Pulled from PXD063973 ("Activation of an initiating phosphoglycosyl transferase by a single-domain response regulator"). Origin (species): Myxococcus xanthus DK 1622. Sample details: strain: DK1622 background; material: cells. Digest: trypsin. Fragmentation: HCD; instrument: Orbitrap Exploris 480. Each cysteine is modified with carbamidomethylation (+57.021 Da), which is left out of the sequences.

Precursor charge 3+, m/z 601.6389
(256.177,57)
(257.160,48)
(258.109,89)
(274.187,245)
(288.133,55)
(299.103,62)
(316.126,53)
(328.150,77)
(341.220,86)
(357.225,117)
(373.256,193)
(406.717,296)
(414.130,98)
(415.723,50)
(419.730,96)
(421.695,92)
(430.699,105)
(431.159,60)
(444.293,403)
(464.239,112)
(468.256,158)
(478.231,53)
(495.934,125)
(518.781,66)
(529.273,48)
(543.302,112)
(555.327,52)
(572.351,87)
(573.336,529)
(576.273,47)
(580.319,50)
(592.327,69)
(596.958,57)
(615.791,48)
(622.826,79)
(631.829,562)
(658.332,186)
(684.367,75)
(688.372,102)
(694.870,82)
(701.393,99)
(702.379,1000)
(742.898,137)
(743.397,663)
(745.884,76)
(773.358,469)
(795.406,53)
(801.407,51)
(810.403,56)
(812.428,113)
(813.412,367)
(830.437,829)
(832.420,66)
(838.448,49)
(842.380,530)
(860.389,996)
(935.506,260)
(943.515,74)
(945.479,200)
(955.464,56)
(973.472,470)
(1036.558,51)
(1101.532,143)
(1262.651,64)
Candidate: RVTWDDSLQEEAVVR
Confidence in the match: high, 99%
Formula: C77H123N23O27
Cleavages seen: 12 of 14
Species: Myxococcus xanthus
Precursor neutral mass: 1801.895 Da
Ions assigned:
256.177,b2
257.160,y2-NH3
258.109,QE internal
274.187,y2
288.133,TW internal
357.225,b3
373.256,y3
406.717,y7-H2O++
415.723,y7++
421.695,b7-H2O++
430.699,b7++
444.293,y4
478.231,b8-H2O++
543.302,b4
555.327,y5-H2O
573.336,y5
615.791,b10++
658.332,b5
684.367,y6-H2O
702.379,y6
773.358,b6
812.428,y7-H2O
813.412,y7-NH3
830.437,y7
842.380,b7-H2O
860.389,b7
943.515,y8
945.479,a8
955.464,b8-H2O
973.472,b8
1101.532,b9
Probable second peptide in the scan: WEDLPETPHEGAGVLR, charge 3, m/z 602.63; its peaks: b3 431.159, y6 572.351, y7 701.393, y8 838.448, y9 935.506, y10 1036.558, y12 1262.651